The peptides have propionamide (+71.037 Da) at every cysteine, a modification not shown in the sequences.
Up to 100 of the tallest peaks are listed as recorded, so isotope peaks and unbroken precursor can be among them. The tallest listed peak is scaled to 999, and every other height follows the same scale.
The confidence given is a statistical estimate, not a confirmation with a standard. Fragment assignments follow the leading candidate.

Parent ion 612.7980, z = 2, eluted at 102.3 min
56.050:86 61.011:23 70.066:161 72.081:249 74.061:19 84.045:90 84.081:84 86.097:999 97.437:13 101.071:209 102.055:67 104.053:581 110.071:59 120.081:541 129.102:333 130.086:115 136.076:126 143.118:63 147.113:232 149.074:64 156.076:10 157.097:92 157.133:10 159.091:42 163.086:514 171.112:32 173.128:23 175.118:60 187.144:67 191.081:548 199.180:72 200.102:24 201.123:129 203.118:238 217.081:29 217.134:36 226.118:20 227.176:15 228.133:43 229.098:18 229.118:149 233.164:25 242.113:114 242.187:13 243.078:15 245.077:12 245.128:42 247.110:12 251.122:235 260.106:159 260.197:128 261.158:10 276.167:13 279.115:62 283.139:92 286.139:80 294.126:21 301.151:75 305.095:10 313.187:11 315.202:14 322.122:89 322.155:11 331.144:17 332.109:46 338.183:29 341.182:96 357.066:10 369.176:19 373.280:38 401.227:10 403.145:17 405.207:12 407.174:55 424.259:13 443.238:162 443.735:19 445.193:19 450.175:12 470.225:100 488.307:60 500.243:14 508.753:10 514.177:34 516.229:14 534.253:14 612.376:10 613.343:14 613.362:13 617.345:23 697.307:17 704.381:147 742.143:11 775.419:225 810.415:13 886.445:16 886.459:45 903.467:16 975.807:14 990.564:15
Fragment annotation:
y1 +K 147.113
y2 +L 260.197
y3 +L 373.280
y4 +D 488.307
y5 +E 617.345
y6 +S 704.381
y7 +A 775.419
b1 +(carb)-F 191.081
b2 +M 322.122
b3 +Q 450.175
y1-H2O 129.102
y1-NH3 130.086
y2-H2O 242.187
y8-NH3 886.445
y8-H2O^2 443.238
y9-H2O^2 508.753
a1 163.086
a2 294.126
internal-LL-CO 199.180
internal-QA 200.102
internal-DL-CO 201.123
internal-SE 217.081
internal-LL 227.176
internal-DL 229.118
internal-ED 245.077
internal-MQ 260.106
internal-MQA 331.144
internal-SED 332.109
internal-ASED 403.145
internal-SEDL 445.193
Imm-E-H2O 84.045
Imm-K-NH3 84.081
Imm-L/I 86.097
Imm-Q 101.071
Imm-E 102.055
Imm-M 104.053
Imm-F 120.081
y8-H2O^2 iso1 443.735
Sequence: (carb)-FMQASEDLLK
Conf.: good, 90%
Elemental formula: C53H85N13O18S | Calculated monoisotopic mass: 1223.5856 Da | Mass error: -3.4 ppm | Share of listed intensity explained: 67% | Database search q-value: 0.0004 | Measured neutral mass: 1223.581 Da

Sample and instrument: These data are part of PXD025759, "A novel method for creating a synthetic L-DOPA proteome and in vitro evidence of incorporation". Taxon: Homo sapiens. Sample conditions: strain: SH-SY5Y; material: cell lysate tryptic digest (pooled, untreated cells); treatment: none (unconverted control digest); dose: none. Proteolysis was carried out with trypsin. The instrument in this experiment was Q Exactive.